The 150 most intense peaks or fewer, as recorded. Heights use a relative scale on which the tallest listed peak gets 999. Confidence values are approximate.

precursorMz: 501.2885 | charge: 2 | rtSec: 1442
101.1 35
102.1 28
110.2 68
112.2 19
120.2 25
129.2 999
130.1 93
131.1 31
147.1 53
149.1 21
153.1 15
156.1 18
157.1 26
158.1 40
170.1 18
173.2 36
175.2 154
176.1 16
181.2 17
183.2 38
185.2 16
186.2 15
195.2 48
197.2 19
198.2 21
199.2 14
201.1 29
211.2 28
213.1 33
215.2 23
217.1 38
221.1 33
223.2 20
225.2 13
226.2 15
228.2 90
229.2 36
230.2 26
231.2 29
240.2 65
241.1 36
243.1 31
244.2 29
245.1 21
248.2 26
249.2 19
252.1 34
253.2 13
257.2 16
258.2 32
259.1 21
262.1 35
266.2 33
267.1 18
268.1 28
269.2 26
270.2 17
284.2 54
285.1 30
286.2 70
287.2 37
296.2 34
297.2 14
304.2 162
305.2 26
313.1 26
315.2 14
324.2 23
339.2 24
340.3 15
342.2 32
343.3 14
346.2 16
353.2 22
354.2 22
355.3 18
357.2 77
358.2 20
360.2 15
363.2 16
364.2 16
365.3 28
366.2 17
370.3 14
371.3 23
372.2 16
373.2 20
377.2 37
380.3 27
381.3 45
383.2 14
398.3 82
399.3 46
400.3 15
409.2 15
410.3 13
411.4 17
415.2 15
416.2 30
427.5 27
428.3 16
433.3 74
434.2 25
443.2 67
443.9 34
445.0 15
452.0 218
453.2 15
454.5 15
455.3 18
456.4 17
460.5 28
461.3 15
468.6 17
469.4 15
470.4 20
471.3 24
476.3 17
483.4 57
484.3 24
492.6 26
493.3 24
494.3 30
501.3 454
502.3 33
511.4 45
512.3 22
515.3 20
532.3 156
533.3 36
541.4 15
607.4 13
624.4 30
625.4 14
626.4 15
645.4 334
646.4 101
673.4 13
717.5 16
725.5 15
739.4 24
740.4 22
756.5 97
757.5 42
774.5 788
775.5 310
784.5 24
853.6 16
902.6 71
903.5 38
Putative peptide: VKELVEER
Certainty: firm
Other candidates: none found
Precursor mass error: +7.1 ppm
Matched intensity: 39%
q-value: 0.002
Source protein: Pentacotripeptide-repeat region of PRORP domain-containing protein (Tb09.211.3720, Q38DD7)
Species: Trypanosoma brucei
Measured neutral mass: 1000.562 Da
Residues the ladder does not order: none
Ions assigned: 157.1 (y1-H2O), 158.1 (y1-NH3), 175.2 (y1), 211.2 (b2-NH3), 228.2 (b2), 286.2 (y2-H2O), 304.2 (y2), 339.2 (b3-H2O), 357.2 (b3), 358.2 (b3 iso1), 416.2 (y3-NH3), 433.3 (y3), 434.2 (y3 iso1), 452.0 (y7²⁺), 515.3 (y4-NH3), 532.3 (y4), 533.3 (y4 iso1), 645.4 (y5), 646.4 (y5 iso1), 756.5 (y6-H2O), 774.5 (y6), 775.5 (y6 iso1), 902.6 (y7), 903.5 (y7 iso1)

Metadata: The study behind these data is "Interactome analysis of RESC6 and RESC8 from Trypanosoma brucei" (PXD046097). Sample source (organism): Trypanosoma brucei. Conditions of this sample: strain: procyclic form 29-13; material: mitochondrial extract; extract: streptavidin pulldown of biotinylated proteins; genotype: RESC8-TurboID, RESC14 RNAi. Proteins were subjected to digestion with trypsin. Spectra were recorded on Orbitrap Fusion Lumos using HCD fragmentation. Fragments were measured at unit resolution, so match them within 0.5 m/z.